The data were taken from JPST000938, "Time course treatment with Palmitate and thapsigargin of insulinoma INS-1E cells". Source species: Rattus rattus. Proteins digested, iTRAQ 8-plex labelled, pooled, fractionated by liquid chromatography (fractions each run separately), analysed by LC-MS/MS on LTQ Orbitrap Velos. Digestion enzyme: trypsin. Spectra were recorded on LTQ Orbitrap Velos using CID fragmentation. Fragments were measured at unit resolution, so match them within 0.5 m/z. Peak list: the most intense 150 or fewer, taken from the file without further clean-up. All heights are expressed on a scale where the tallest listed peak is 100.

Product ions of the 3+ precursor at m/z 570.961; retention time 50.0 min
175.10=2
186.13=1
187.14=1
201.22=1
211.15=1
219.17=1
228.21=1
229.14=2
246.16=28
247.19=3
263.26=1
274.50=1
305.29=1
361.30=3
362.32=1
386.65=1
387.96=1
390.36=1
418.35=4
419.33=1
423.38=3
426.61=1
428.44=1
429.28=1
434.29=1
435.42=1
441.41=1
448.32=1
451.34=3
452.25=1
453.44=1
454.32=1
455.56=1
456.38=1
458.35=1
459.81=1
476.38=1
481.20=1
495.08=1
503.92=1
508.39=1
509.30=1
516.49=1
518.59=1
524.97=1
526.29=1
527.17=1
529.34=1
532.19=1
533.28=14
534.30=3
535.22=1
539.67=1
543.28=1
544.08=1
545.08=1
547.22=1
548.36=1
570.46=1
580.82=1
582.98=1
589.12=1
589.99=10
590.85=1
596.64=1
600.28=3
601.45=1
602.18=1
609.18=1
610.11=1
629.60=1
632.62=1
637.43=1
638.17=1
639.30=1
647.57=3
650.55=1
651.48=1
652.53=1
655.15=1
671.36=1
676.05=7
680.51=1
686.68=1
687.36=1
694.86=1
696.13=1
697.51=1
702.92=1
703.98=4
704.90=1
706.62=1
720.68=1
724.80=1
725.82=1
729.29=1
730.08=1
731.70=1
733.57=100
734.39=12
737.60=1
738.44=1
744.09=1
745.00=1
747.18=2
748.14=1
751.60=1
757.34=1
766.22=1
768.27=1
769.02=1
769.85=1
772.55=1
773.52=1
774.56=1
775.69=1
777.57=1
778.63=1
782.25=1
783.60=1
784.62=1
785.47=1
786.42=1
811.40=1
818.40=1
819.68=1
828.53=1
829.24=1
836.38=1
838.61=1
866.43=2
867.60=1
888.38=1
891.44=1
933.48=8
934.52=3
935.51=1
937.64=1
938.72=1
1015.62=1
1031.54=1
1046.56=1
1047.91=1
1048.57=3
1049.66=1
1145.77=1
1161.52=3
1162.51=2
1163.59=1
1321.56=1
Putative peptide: [+304.2054]-IDFGEAARADDAR
Conf.: very strong, 99%
Elemental formula: C65[13C]7H115N22[15N]O25 | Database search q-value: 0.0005 | Observed mass: 1709.861 Da | Residues whose order the peaks leave open: F3-E5, A6-D10, A12-R13
Peak identities: y2 246.16 | y3 361.30 | y8^2+ 423.38 | y11^2+ 589.99 | y12^2+ 647.57 | b1 418.35 | b2 533.28 | b5 866.43 | b10^2+ 676.05 | b11^2+ 733.57 | y11-17 1161.52 | y3 13C 362.32 | b1 13C 419.33 | b2 13C 534.30 | b5 13C 867.60 | y11-17 13C 1162.51